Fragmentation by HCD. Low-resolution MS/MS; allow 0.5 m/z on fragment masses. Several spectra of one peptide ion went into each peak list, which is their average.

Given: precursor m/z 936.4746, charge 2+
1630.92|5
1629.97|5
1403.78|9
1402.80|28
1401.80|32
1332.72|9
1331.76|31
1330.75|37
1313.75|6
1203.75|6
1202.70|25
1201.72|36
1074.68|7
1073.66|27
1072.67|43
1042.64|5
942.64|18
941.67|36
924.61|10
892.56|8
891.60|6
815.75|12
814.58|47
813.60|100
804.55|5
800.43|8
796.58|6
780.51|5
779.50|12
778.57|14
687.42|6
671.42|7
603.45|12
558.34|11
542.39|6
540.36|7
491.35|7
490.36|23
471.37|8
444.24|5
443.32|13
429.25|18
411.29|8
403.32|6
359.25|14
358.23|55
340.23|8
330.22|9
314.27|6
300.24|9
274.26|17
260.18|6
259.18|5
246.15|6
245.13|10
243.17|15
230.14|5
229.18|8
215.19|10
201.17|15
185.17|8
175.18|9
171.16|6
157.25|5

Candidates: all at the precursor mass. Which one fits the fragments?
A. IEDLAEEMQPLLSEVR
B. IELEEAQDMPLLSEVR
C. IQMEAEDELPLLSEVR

The answer is A. For the b and y ions, the match counts are 19 for A, 9 for B and 8 for C.

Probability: 99%
Marked peaks: [(157.25, "y1-H2O"), (175.18, "y1"), (215.19, "a2"), (243.17, "b2"), (274.26, "y2"), (330.22, "a3"), (340.23, "b3-H2O"), (358.23, "b3"), (359.25, "b3+i"), (403.32, "y3"), (443.32, "a4"), (471.37, "b4"), (490.36, "y4"), (491.35, "y4+i"), (542.39, "b5"), (603.45, "y5"), (671.42, "b6"), (796.58, "y7-NH3"), (800.43, "b7"), (813.60, "y7"), (814.58, "y7+i"), (924.61, "y8-NH3"), (941.67, "y8"), (942.64, "y8+i"), (1042.64, "b9-NH3"), (1072.67, "y9"), (1073.66, "y9+i"), (1201.72, "y10"), (1202.70, "y10+i"), (1313.75, "y11-NH3"), (1330.75, "y11"), (1331.76, "y11+i"), (1401.80, "y12"), (1402.80, "y12+i"), (1629.97, "y14"), (1630.92, "y14+i")]